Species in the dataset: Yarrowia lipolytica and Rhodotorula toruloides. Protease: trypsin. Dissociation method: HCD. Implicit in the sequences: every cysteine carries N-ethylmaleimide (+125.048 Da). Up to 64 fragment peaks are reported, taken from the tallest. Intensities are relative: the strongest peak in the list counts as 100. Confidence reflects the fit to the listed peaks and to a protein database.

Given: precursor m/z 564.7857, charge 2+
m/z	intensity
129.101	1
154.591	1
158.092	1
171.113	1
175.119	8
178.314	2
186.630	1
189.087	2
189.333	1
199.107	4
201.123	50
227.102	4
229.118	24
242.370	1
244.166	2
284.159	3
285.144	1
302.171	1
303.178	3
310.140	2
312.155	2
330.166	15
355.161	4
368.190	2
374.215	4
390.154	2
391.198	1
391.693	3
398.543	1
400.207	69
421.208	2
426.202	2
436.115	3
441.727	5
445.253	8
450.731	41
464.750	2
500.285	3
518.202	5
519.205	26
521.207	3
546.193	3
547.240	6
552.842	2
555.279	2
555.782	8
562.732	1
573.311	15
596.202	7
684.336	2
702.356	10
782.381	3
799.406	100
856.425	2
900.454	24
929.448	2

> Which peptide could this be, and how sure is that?
1. DITPEQAAQR 99%

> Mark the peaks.
y1-NH3 (158.09), TP-CO internal (171.11), y1 (175.12), TP internal (199.11), a2 (201.12), PE internal (227.10), b2 (229.12), a3 (302.17), y2 (303.18), b3-H2O (312.16), b3 (330.17), PEQ internal (355.16), y3 (374.22), y7-H2O^2 (391.20), y7-NH3^2 (391.69), y7^2 (400.21), PEQA internal (426.20), y8-H2O^2 (441.73), y4 (445.25), y8^2 (450.73), p-H2O^2 (555.78), y5 (573.31), y6 (702.36), y7-NH3 (782.38), y7 (799.41), y8 (900.45)

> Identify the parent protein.
Galactose-1-phosphate uridylyltransferase (AAT19DRAFT_11332, A0A2S9ZXY1, Rhodotorula toruloides), residues 383 to 392 (other genes whose proteins hold it: 1).